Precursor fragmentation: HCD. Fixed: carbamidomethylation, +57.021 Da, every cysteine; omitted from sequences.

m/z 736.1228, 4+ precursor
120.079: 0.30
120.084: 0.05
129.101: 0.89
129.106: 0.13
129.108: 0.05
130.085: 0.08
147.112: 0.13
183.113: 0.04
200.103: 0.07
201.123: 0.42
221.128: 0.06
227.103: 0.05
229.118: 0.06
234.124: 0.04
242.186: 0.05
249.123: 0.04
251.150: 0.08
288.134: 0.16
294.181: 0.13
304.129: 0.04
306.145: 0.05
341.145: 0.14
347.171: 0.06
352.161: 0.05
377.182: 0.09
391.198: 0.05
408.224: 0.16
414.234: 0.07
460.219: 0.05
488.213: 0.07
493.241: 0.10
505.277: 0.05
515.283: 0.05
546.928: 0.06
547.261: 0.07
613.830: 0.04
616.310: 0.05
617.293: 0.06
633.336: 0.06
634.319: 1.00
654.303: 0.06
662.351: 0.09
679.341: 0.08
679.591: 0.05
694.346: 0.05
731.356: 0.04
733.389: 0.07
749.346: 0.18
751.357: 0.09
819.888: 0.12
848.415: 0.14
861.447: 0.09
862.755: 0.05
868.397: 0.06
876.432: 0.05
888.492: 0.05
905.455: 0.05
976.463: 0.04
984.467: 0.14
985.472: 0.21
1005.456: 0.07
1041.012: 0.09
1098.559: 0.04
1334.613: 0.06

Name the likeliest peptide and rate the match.
DLKGTFAQLSELHCDKLHVDPENFK - 0.99

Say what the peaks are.
m/z 147.112: y1
m/z 294.181: y2
m/z 408.224: y3
m/z 634.319: y5
m/z 749.346: y6
m/z 848.415: y7
m/z 985.472: y8
m/z 493.241: y8 2+
m/z 1098.559: y9
m/z 613.830: y10 2+
m/z 751.357: y12 2+
m/z 819.888: y13 2+
m/z 546.928: y13 3+
m/z 876.432: y14 2+
m/z 984.467: y16 2+
m/z 1041.012: y17 2+
m/z 694.346: y17 3+
m/z 229.118: b2
m/z 414.234: b4
m/z 515.283: b5
m/z 662.351: b6
m/z 733.389: b7
m/z 861.447: b8
m/z 129.101: y1-H2O
m/z 130.085: y1-NH3
m/z 391.198: y3-NH3
m/z 616.310: y5-H2O
m/z 617.293: y5-NH3
m/z 201.123: a2
m/z 200.103: internal AQ
m/z 221.128: internal TF-CO
m/z 227.103: internal PE
m/z 242.186: internal LK
m/z 249.123: internal TF
m/z 251.150: internal LH
m/z 288.134: internal GTF-H2O
m/z 306.145: internal GTF
m/z 341.145: internal PEN
m/z 347.171: internal FAQ
m/z 352.161: internal HVD
m/z 377.182: internal GTFA
m/z 488.213: internal PENF
m/z 120.079: imm. F
m/z 547.261: y13 3+ iso1